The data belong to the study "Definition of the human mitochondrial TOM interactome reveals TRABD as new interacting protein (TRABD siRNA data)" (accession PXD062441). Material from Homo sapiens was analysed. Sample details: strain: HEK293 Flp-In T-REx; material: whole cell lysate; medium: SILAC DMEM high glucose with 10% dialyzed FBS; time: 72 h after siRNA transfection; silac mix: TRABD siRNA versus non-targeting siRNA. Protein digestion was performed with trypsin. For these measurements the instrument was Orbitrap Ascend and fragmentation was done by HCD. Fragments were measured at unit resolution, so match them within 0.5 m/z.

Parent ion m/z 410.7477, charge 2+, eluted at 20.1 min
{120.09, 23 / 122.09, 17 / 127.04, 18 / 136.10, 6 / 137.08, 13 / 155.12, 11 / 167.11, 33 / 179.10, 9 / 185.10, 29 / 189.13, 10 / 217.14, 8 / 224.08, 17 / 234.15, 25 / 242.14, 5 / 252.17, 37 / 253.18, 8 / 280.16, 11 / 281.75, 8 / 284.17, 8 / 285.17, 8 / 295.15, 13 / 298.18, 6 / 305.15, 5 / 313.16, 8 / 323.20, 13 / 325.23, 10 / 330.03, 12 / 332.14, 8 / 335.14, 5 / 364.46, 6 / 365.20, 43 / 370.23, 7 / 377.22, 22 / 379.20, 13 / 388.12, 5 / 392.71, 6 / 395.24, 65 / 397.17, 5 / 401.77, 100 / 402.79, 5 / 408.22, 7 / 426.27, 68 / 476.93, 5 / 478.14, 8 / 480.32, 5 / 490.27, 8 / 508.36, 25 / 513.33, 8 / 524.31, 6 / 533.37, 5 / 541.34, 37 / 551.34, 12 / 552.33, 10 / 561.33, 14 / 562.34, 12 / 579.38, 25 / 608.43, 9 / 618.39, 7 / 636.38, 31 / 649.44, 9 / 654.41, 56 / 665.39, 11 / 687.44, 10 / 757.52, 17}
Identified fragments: 185.10 is y1 +R[Label:13C(6)15N(4)], 242.14 is y2 +G, 313.16 is y3 +A, 426.27 is y4 +L, 541.34 is y5 +D, 654.41 is y6 +L, 280.16 is b2 +R[Label:13C(6)15N(4)]L, 395.24 is b3 +D, 508.36 is b4 +L, 579.38 is b5 +A, 636.38 is b6 +G, 167.11 is y1-H2O, 224.08 is y2-H2O, 295.15 is y3-H2O, 524.31 is y5-NH3, 377.22 is b3-H2O, 490.27 is b4-H2O, 561.33 is b5-H2O, 618.39 is b6-H2O, 252.17 is a2, 480.32 is a4, 551.34 is a5, 608.43 is a6, 401.77 is precursor-H2O^2
Match: R[Label:13C(6)15N(4)]LDLAGR[Label:13C(6)15N(4)] - toss-up; R[Label:13C(6)15N(4)]IDIAGR[Label:13C(6)15N(4)] - long shot; R[Label:13C(6)15N(4)]LDIAGR[Label:13C(6)15N(4)] - long shot
The sequence fits with Ile and with Leu.